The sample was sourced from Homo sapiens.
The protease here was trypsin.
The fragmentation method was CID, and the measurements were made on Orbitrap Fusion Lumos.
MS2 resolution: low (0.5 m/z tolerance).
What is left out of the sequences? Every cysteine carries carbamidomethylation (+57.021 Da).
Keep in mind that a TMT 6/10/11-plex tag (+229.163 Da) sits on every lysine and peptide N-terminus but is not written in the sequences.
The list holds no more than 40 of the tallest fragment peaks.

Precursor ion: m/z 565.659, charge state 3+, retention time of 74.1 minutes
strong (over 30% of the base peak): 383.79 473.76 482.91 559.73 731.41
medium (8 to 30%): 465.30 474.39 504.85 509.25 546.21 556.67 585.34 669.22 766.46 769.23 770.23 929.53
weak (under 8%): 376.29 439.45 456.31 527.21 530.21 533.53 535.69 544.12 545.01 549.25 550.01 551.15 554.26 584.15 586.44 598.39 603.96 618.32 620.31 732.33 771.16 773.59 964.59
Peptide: DTTALPTPAAAPAIR - secure, 99%
Modified residues: only the fixed ones
Matched intensity: 73%
Backbone bonds with an ion: 6 of 14
Stretches of unproven order: D1-A4, P6-T7, P8-A9, P12-R15
Ion assignments: 383.79 y8^2; 456.31 y4; 465.30 b7^2; 473.76 y10-H2O^2; 482.91 y10^2; 504.85 b8-H2O^2; 509.25 y5-H2O; 527.21 y5; 559.73 precursor-H2O^3; 598.39 y6; 618.32 b4; 620.31 b11^2; 669.22 b12^2 or y7; 731.41 b5; 732.33 b5 13C; 766.46 y8; 929.53 b7; 964.59 y10